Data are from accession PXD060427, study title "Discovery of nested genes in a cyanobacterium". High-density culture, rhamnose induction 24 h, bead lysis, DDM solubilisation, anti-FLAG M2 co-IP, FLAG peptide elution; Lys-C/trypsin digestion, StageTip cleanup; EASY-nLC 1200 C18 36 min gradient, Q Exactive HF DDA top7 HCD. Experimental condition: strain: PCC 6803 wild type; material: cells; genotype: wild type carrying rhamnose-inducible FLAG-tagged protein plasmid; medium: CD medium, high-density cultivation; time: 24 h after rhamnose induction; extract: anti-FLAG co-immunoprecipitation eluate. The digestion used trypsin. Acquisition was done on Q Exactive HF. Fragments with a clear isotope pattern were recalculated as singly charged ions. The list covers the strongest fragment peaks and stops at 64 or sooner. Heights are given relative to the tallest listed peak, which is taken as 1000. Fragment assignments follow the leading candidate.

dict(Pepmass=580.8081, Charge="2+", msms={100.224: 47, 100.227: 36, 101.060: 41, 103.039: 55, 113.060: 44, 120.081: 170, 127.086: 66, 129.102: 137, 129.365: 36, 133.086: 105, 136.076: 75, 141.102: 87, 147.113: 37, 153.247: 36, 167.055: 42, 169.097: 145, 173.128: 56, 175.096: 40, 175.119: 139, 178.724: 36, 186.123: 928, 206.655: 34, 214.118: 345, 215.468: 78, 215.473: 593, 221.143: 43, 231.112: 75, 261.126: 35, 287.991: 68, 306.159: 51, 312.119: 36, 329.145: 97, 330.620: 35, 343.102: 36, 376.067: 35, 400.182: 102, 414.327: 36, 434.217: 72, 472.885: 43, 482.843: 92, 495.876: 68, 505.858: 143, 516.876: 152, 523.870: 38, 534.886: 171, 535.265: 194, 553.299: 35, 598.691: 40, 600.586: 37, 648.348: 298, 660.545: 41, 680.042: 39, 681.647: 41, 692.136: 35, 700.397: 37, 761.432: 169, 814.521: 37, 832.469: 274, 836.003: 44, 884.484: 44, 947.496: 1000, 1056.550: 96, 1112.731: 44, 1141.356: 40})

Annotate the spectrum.
175.119 y1 +R, 306.159 y2 +M, 434.217 y3 +Q, 535.265 y4 +T, 648.348 y5 +L, 761.432 y6 +I, 832.469 y7 +A, 947.496 y8 +D, 214.118 b2 +NV, 329.145 b3 +D, 400.182 b4 +A, 312.119 b3-NH3, 186.123 a2

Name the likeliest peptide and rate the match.
NVDAILTQMR
Reliability: high, 99%

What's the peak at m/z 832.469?
The ion at m/z 832.469 is y7, corresponding to the last 7 residues (AILTQMR), charge 1+.